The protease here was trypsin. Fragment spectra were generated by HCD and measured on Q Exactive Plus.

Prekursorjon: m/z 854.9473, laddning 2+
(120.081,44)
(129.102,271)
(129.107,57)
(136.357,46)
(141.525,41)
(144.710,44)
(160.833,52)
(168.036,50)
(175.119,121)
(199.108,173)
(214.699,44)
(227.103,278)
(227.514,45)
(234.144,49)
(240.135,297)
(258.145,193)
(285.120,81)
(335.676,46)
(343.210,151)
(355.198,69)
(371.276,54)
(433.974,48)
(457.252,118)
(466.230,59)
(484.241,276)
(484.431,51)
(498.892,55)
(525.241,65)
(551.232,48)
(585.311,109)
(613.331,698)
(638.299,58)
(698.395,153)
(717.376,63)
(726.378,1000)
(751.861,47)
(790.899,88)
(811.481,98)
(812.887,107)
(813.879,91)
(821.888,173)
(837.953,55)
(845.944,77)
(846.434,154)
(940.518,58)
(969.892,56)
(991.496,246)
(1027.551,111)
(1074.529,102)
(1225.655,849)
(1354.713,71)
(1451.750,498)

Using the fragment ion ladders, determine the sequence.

With a charge of 2+, the precursor at m/z 854.9473 amounts to 1707.880 Da as a neutral molecule.

y ladder (C-terminus first), start = water + proton (19.018):
y1 175.119: +156.101 = R
y3 343.210: +168.091 = a gap that could be A + P
y4 457.252: +114.042 = N
y5 585.311: +128.059 = Q
y6 698.395: +113.084 = L/I
y7 811.481: +113.086 = L/I
y8 940.518: +129.037 = E
y9 1027.551: +87.033 = S
y11 1225.655: +198.104 = a gap that could be P + T
y13 1451.750: +226.095 = a gap that could be E + P
Beyond the last y ion, up to the whole peptide (MH+): 257.14 = a gap that could be E + K, or R + T

b series (read from the N-terminus; start 1.007, a proton):
b2 258.145: +257.138 = a gap that could be E + K, or R + T
b3 355.198: +97.053 = P
b4 484.241: +129.043 = E

Combined: [gap 257.138]PE[gap 198.104]SELLQN[gap 168.091]R. These steps give only the mass of each gap. Leu and Ile weigh the same, so both are written L.

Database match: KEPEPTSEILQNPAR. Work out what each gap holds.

Gap 257.138 -> KE (257.138)
Gap 198.104 -> PT (198.100)
Gap 168.091 -> PA (168.090)
The whole peptide comes to 1707.879 Da, against 1707.880 measured.

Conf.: 99%
Fragment ions: [(175.119, "y(1)+"), (343.210, "y(3)+"), (457.252, "y(4)+"), (585.311, "y(5)+"), (698.395, "y(6)+"), (811.481, "y(7)+"), (940.518, "y(8)+"), (1027.551, "y(9)+"), (1225.655, "y(11)+"), (613.331, "y(11)++"), (1451.750, "y(13)+"), (726.378, "y(13)++"), (790.899, "y(14)++"), (258.145, "b(2)+"), (355.198, "b(3)+"), (484.241, "b(4)+"), (717.376, "y(13)-H2O++"), (240.135, "b(2)-H2O+"), (466.230, "b(4)-H2O+"), (845.944, "p-H2O++"), (846.434, "p-NH3++"), (199.108, "internal PT"), (227.103, "internal EP")]